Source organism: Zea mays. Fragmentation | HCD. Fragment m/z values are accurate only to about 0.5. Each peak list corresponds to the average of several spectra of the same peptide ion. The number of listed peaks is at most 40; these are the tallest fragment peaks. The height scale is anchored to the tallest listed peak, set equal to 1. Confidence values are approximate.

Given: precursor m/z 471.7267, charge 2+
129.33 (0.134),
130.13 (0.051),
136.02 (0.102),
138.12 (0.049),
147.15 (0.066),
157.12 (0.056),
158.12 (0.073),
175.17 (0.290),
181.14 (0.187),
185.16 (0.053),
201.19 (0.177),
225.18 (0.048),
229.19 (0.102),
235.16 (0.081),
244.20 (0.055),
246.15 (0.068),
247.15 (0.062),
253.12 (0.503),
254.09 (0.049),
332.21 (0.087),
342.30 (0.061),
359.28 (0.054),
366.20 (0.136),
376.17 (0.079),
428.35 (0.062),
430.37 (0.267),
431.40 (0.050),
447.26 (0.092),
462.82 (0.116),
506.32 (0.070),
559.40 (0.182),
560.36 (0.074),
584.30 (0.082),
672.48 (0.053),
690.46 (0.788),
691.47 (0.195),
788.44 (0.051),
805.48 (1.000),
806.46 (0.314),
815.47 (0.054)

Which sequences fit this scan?
HDMEALAR (99%)

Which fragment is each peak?
y7 805.48, y6 690.46, b2 253.12, y7 isotope 806.46, y1 175.17, y4 430.37, y6 isotope 691.47, y5 559.40, b3-H2O 366.20, p-H2O++ 462.82, y2-NH3 229.19, b5 584.30, b2-H2O 235.16, y5 isotope 560.36, y1-NH3 158.12, y2 246.15, y3-NH3 342.30, y1-H2O 157.12, y3 359.28, y6-H2O 672.48, y7-NH3 788.44, y4 isotope 431.40, a2 225.18

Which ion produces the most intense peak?
You are looking at y7 at m/z 805.48, which corresponds to the last 7 residues (DMEALAR), charge 1+.

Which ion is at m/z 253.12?
Ion: b2. m/z: 253.12. Corresponds to the first 2 residues (HD), charge 1+.

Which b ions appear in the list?
b2 and b5.